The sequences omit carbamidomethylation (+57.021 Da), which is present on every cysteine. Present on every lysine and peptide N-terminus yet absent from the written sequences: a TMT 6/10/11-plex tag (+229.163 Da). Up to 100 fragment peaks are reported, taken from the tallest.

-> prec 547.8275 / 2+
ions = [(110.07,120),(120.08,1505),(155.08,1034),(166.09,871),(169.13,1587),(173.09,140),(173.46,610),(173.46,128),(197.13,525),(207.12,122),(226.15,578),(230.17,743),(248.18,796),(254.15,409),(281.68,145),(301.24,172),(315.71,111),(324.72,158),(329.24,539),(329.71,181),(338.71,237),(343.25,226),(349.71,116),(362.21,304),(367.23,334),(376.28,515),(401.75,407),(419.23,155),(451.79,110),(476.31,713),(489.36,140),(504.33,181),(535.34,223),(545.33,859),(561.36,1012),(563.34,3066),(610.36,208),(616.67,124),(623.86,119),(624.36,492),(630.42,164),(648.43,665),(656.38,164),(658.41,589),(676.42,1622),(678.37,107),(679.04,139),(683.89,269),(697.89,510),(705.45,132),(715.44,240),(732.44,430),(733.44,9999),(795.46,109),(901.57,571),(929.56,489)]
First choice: VFSIGPVF, probability 99%
Theoretical neutral mass: 1093.6375 Da; Precursor error: +2.7 ppm; Bonds covered: 6 of 7; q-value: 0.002; Organism: Homo sapiens; Observed mass: 1093.640 Da; Specificity: one end was not made by the enzyme
Fragment matches:
  120.08 Imm-F
  155.08 int(GP)
  166.09 y1
  169.13 int(PV-CO)
  197.13 int(PV)
  230.17 tag ion
  254.15 int(GPV)
  301.24 a1
  329.24 b1
  362.21 y3
  419.23 y4
  476.31 b2
  535.34 a3
  545.33 b3-H2O
  563.34 b3
  648.43 a4
  658.41 b4-H2O
  676.42 b4
  705.45 a5
  715.44 b5-H2O
  733.44 b5
  901.57 a7
  929.56 b7

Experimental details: The sample analysed here came from Homo sapiens. The study asks why semen from a short ejaculatory abstinence gives better sperm quality and IVF outcomes. Normal men gave a semen sample after 3–7 days of abstinence and a second one after 1–3 hours, and sperm proteomes and protein lysine modifications were compared between the two abstinence periods. Sample details: material: sperm from semen; clinical group: normal. Proteolysis: trypsin. The peptide ions were fragmented by HCD; the mass spectrometer was Orbitrap Fusion.